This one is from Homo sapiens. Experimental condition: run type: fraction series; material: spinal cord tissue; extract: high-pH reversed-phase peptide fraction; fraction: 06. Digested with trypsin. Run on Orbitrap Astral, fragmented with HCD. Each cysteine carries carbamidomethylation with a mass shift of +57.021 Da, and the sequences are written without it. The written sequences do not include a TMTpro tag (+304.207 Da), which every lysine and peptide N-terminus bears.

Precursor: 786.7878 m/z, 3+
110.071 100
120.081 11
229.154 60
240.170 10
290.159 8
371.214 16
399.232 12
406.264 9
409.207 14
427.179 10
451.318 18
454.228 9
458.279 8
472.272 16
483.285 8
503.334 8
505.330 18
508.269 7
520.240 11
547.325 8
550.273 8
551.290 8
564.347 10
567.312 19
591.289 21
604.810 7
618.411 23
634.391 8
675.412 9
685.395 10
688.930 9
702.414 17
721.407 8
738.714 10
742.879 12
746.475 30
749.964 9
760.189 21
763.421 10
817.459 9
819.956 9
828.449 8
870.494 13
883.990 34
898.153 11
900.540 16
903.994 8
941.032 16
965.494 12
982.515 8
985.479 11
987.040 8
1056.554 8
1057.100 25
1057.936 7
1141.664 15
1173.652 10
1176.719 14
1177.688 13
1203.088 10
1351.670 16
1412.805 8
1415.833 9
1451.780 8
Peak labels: y2 (229.154), b1 (406.264), b2 (505.330), b3 (618.411), b4 (746.475), b6 (900.540), b11++ (763.421), b12++ (819.956), b13++ (883.990), y12-NH3++ (721.407), b16-NH3++ (1057.100), int. PDIQ (454.228), int. PDIQL (567.312), immonium H (110.071)
Peptide candidates:
1. TVIQPGIYHPDIQLLHPI [very high, 99%]
Formula: C105[13C]7H177N25[15N]2O28; Share of listed intensity explained: 40%; Backbone bonds with an ion: 9 of 17; Source protein: Intermembrane lipid transfer protein VPS13C (VPS13C, Q709C8); Taxon: Homo sapiens; Cleavage: one end was not made by the enzyme